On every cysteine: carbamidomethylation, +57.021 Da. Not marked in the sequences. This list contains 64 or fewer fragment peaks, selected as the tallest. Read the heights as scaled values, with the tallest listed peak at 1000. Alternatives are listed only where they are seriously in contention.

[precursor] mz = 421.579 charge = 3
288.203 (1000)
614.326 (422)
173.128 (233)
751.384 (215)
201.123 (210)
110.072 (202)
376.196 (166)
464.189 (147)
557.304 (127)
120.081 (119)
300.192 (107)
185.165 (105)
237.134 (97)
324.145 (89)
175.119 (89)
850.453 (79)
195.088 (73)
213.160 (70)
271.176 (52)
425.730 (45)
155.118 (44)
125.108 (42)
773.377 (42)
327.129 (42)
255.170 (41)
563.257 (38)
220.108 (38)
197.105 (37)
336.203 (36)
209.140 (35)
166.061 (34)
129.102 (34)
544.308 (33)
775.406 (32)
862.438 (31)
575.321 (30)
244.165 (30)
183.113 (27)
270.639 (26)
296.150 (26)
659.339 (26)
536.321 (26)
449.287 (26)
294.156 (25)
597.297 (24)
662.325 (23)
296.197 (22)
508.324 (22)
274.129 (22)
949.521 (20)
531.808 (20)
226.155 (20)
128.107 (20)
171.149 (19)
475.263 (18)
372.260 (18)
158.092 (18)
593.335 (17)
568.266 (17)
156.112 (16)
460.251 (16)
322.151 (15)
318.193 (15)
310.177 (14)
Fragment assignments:
- 175.119: y1 +R
- 288.203: y2 +L
- 460.251: y4 +GD
- 557.304: y5 +P
- 614.326: y6 +G
- 751.384: y7 +H
- 376.196: y7++
- 850.453: y8 +V
- 425.730: y8++
- 949.521: y9 +V
- 475.263: y9++
- 531.808: y10++ +L
- 575.321: y11++ +S
- 201.123: b2 +LS
- 158.092: y1-NH3
- 271.176: y2-NH3
- 270.639: y5-NH3++
- 597.297: y6-NH3
- 183.113: b2-H2O
- 296.197: b3-H2O
- 173.128: a2
- 185.165: int. LV-CO
- 195.088: int. HG
- 209.140: int. VH-CO
- 213.160: int. LV
- 237.134: int. VH
- 294.156: int. VHG
- 300.192: int. SLV
- 327.129: int. GPGD
- 336.203: int. VVH
- 449.287: int. LVVH
- 110.072: imm H
Proposed peptide: LSLVVHGPGDLR, probability 99%
Mods: none; Matched intensity: 76%; Protein match: Sorbitol dehydrogenase (SORD, Q00796); Residues: 10-21; Organism: Homo sapiens; Neutral mass: 1261.715 Da; Order taken from the database: G9-D10

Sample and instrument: Species of origin: Homo sapiens. Ions fragmented via HCD.